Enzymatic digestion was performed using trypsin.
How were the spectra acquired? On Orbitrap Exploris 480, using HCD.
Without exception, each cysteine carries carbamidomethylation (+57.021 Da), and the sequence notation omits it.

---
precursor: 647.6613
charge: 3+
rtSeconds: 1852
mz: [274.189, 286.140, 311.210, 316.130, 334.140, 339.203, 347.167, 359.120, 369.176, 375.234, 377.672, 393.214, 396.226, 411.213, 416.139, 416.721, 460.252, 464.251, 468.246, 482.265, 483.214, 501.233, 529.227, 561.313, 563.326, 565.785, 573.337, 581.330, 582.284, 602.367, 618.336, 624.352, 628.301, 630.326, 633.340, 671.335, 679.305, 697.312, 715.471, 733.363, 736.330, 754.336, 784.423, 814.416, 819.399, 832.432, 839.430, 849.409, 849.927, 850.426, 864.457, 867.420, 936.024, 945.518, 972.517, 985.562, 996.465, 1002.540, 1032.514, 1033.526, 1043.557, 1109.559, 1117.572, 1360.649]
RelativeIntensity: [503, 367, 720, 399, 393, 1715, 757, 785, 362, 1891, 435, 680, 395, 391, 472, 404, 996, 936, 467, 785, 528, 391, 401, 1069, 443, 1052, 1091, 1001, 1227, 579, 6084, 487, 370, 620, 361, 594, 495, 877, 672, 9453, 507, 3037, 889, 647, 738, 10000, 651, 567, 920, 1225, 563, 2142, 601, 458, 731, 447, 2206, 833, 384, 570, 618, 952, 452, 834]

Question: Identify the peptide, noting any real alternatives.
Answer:
* EIPAAVGGEDGIVDGWTVR (0.99)

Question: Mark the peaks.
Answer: 274.189 (y2), 286.140 (internal DGI), 339.203 (internal PAAV), 359.120 (internal GGED), 375.234 (y3), 393.214 (b4-18), 396.226 (internal PAAVG), 416.721 (y7^2), 464.251 (b5-18), 482.265 (b5), 561.313 (y4), 563.326 (b6-18), 581.330 (b6), 618.336 (y5), 733.363 (y6), 814.416 (y7-18), 832.432 (y7), 849.927 (y17^2), 850.426 (y17^2 iso1), 945.518 (y8), 996.465 (b11), 1002.540 (y9), 1109.559 (b12), 1117.572 (y10), 1360.649 (y13)